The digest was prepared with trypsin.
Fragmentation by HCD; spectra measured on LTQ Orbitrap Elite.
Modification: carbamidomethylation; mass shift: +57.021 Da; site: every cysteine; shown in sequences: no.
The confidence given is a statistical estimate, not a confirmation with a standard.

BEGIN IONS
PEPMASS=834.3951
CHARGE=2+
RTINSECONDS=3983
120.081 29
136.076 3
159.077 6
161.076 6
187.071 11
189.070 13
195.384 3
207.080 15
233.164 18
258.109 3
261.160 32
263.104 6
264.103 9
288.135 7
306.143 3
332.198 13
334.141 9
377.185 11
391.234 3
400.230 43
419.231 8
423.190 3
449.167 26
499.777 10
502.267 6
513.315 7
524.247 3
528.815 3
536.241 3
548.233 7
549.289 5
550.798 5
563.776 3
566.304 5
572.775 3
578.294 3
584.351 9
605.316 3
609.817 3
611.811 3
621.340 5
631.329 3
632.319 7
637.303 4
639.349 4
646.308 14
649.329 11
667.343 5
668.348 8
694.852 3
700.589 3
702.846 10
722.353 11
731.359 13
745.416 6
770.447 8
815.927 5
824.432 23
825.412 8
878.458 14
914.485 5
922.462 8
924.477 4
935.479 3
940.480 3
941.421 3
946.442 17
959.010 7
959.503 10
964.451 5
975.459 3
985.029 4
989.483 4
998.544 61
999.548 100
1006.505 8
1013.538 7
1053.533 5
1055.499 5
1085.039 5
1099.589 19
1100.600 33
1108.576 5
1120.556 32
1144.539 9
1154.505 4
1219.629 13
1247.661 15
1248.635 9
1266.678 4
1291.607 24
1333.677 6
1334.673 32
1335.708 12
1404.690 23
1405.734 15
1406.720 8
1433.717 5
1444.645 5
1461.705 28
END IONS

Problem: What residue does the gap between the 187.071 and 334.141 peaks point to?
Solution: The residue mass of phenylalanine (F) is 147.068, which matches the gap of 147.070.

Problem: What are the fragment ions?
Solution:
y2: 207.080
y3: 264.103
y4: 377.185
y5: 524.247
y7: 722.353
y8: 878.458
y9: 1006.505
y10: 1120.556
y11: 1219.629
y12: 1334.673
b2: 187.071
b3: 334.141
b4: 449.167
b5: 548.233
b8: 946.442
b10: 1144.539
b10++: 572.775
b11: 1291.607
b11++: 646.308
b12: 1404.690
b12++: 702.846
b13: 1461.705
b13++: 731.359
y2-H2O: 189.070
y9-NH3: 989.483
b10-H2O++: 563.776
b11-H2O++: 637.303
a2: 159.077
a3: 306.143
a13: 1433.717
internal TFLG: 419.231
imm. F: 120.081

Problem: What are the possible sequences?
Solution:
  DAFDVNQRPTFLGMG	0.99

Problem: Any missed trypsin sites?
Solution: None present.